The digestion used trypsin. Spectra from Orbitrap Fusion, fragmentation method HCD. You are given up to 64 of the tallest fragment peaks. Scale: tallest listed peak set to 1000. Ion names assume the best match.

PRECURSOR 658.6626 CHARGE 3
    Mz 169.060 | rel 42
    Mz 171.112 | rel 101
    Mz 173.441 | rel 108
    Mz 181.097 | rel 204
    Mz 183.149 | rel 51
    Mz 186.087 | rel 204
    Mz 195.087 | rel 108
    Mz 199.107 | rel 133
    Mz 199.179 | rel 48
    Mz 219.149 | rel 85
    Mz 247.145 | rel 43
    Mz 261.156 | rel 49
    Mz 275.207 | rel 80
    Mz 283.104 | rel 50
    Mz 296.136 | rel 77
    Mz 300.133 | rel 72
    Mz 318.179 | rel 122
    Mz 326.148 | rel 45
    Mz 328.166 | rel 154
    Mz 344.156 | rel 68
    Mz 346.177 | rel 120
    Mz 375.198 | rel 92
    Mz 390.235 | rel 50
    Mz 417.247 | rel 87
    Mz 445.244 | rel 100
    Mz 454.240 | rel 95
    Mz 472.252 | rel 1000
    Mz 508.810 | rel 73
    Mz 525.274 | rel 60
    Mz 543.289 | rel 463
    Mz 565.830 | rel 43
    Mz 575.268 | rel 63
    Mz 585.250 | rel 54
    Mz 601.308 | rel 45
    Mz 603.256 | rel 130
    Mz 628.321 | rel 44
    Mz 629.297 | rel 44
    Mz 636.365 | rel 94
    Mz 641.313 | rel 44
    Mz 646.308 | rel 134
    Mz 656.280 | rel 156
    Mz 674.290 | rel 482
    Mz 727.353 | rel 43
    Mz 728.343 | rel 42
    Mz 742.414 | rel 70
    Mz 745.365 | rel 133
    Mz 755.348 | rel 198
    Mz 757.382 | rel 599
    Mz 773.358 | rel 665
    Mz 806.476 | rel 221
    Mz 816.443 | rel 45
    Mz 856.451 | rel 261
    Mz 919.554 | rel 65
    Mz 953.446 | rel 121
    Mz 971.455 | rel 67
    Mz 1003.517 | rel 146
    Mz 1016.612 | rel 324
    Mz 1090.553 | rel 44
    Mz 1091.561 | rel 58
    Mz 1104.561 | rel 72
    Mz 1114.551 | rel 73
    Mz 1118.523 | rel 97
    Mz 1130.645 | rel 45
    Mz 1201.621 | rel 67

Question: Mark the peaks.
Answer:
y3 +GGK: 261.156
y4 +G: 318.179
y5 +G: 375.198
y6 +P: 472.252
y7 +A: 543.289
y9 +VD: 757.382
y10 +V: 856.451
y11 +F: 1003.517
y12 +T: 1104.561
y13 +P: 1201.621
y13^2+: 601.308
b2 +GH: 195.087
b3 +T: 296.136
b6 +SGY: 603.256
b7 +A: 674.290
b8 +V: 773.358
b10 +PT: 971.455
b11 +F: 1118.523
b6-18: 585.250
b7-18: 656.280
b8-18: 755.348
b10-18: 953.446
a8: 745.365
internal-AV: 171.112
internal-PT-18: 181.097
internal-PT: 199.107
internal-FV-28: 219.149
internal-FV: 247.145
internal-HTS: 326.148
internal-PTF-18: 328.166
internal-PTF: 346.177
internal-VPTF: 445.244

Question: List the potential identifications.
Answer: GHTSGYAVPTFVVDAPGGGGK, probability 99%
Looks chimeric with: ANNPIGIFVDKK (2+), giving b2 186.087, y2 275.207, b3 300.133, y3 390.235, y7 806.476, y8 919.554, y9 1016.612